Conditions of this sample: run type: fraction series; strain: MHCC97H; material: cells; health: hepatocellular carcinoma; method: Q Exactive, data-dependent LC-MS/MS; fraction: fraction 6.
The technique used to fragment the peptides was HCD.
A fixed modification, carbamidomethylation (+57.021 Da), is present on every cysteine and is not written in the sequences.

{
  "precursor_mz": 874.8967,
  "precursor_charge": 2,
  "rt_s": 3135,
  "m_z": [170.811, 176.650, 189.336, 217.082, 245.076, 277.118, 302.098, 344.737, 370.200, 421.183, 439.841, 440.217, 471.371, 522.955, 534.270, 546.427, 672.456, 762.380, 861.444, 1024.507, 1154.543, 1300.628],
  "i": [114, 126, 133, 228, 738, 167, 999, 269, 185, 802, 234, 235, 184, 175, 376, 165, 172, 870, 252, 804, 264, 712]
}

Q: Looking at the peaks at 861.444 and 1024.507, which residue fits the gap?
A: Difference 163.063, in line with tyrosine (Y) (residue mass 163.063).

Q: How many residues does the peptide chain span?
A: Length: 14 residues.

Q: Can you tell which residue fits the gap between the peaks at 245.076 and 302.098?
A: The two peaks differ by 57.022; this matches glycine (G), residue mass 57.021.

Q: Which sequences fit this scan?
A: DEGFFEYVDILCNK (99%)

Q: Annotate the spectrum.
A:
mz,ion
421.183,y3
534.270,y4
762.380,y6
861.444,y7
1024.507,y8
1300.628,y10
245.076,b2
302.098,b3
217.082,a2
277.118,int FE